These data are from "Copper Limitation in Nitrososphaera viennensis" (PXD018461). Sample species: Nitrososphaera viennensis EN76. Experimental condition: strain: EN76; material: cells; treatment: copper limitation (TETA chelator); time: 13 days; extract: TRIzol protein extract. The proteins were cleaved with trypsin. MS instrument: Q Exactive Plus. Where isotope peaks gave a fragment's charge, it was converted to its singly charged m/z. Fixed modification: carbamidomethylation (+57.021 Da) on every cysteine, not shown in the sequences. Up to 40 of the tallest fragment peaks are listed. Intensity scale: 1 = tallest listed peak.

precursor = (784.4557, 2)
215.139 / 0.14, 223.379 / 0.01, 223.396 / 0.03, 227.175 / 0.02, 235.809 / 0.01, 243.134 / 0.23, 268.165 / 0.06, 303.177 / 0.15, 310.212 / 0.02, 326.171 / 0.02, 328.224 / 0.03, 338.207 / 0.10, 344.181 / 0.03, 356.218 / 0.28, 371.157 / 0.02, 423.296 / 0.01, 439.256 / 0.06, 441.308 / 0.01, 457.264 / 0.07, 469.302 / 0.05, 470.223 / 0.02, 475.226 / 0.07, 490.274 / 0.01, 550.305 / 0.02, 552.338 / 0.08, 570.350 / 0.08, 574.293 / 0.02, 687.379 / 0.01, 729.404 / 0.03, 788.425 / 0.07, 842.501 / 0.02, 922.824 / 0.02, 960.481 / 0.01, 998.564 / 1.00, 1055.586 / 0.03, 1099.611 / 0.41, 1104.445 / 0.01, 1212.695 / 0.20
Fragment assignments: 303.177 [y2] | 475.226 [y4] | 574.293 [y5] | 687.379 [y6] | 788.425 [y7] | 998.564 [y9] | 1099.611 [y10] | 550.305 [y10++] | 1212.695 [y11] | 243.134 [b2] | 356.218 [b3] | 469.302 [b4] | 570.350 [b5] | 338.207 [b3-H2O] | 552.338 [b5-H2O] | 215.139 [a2] | 328.224 [a3] | 441.308 [a4] | 227.175 [internal LL]
Sequence: ELLLTPLTLVGDQR (99%)
Mods: none
Chemical formula: C70H122N18O22
Theoretical neutral mass: 1566.8981 Da
Error: -0.8 ppm
Backbone bonds with an ion: 9 of 13
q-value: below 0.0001
Protein match: 30S ribosomal protein S9 (rps9p, A0A060HLY8)
Location: 53-66
Organism: Nitrososphaera viennensis
Precursor neutral mass: 1566.897 Da
Residues whose order the peaks leave open: E1-L2, P6-L7, G11-D12, Q13-R14